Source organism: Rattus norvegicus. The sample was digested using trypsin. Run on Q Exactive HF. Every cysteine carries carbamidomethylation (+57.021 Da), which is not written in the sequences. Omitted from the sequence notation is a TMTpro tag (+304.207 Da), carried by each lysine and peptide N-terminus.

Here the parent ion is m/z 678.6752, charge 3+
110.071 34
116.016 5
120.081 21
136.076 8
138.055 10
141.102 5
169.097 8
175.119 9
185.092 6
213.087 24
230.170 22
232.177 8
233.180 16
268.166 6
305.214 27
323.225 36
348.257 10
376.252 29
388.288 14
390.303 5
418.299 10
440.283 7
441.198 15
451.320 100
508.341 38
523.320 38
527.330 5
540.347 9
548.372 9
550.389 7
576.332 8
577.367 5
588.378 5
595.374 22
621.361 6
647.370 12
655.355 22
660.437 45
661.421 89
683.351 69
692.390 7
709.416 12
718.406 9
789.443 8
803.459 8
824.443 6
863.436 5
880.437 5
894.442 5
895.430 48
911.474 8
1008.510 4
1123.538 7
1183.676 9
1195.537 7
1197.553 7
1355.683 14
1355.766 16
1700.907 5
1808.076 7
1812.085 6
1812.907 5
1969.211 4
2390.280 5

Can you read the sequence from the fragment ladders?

The precursor at m/z 678.6752, charge 3+, has a neutral mass of 2033.004 Da.

y ladder as read from the C-terminus, with water plus a proton (19.018) as the base:
y1 451.320: +432.302 = K(+304.21)
y2 508.341: +57.021 = G
y3 595.374: +87.033 = S
y4 709.416: +114.042 = N
y5 824.443: +115.027 = D
y6 911.474: +87.031 = S
Spacing between the final y ion and MH+: 1122.54 = unidentified residues

b series (read from the N-terminus; start 1.007, a proton):
b1 376.252: +375.245 = A with the terminal +304.21
b2 523.320: +147.068 = F
b3 683.351: +160.031 = C(+57.02)
b5 895.430: +212.079 = a mass that would fit D + P
b6 1008.510: +113.080 = L/I
b7 1123.538: +115.028 = D

Sequence with mass gaps: AFC<gap 212.079>LDSDNSGK. Leu and Ile weigh the same, so both are written L.

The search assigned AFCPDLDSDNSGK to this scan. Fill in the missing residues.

PD weighs 212.080, for the gap of 212.079.
The peptide's calculated mass is 2033.002 Da.

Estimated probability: 0.99
Fragment ions:
| m/z | ion |
|---|---|
| 451.320 | y1 |
| 508.341 | y2 |
| 595.374 | y3 |
| 709.416 | y4 |
| 824.443 | y5 |
| 911.474 | y6 |
| 376.252 | b1 |
| 523.320 | b2 |
| 683.351 | b3 |
| 895.430 | b5 |
| 1008.510 | b6 |
| 1123.538 | b7 |
| 577.367 | y3-18 |
| 692.390 | y4-17 |
| 894.442 | y6-17 |
| 348.257 | a1 |
| 655.355 | a3 |
| 185.092 | int PD-28 |
| 213.087 | int PD |
| 441.198 | int PDLD |
| 120.081 | imm. F |
| 305.214 | cleaved tag |